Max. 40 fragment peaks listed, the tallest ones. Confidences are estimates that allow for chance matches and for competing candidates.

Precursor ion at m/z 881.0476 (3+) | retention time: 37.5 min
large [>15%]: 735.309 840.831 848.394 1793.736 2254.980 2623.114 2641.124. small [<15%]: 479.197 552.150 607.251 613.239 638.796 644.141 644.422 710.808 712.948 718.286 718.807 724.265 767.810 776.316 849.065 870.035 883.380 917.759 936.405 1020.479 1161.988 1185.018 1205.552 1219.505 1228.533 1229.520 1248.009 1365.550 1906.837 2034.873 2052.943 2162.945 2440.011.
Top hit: NASNPLAHY(ph)DTTADEILQQC(cam)DGK
Estimated confidence: 99%
Modified residues: phosphorylation on Y9 and carbamidomethylation on C20
Monoisotopic mass: 2640.1163 Da
Precursor mass error: +1.8 ppm
Backbone bonds with an ion: 14 of 22
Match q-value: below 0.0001
From protein: Cystathionine beta-synthase (CBS, P35520)
Species: Homo sapiens
Measured neutral mass: 2640.121 Da
Explained peaks: 479.20 = y4, 607.25 = y5, 638.80 = y11++, 718.29 = y6-NH3, 718.81 = b13++, 735.31 = y6, 767.81 = b14-NH3++, 776.32 = b14++, 840.83 = b15++, 848.39 = y7, 1161.99 = b20++, 1185.02 = y20++, 1205.55 = y10, 1219.51 = b21++, 1228.53 = y21++, 1248.01 = b22++, 1365.55 = b12, 1793.74 = b16, 1906.84 = b17, 2034.87 = b18, 2162.95 = b19, 2254.98 = y19, 2641.12 = prec

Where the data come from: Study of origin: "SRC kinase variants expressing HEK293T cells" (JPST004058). The sample is from Homo sapiens. Conditions of this sample: strain: HEK293T; material: cell lysate; extract: TiO2 phosphopeptide enrichment. Protease for the digest: trypsin.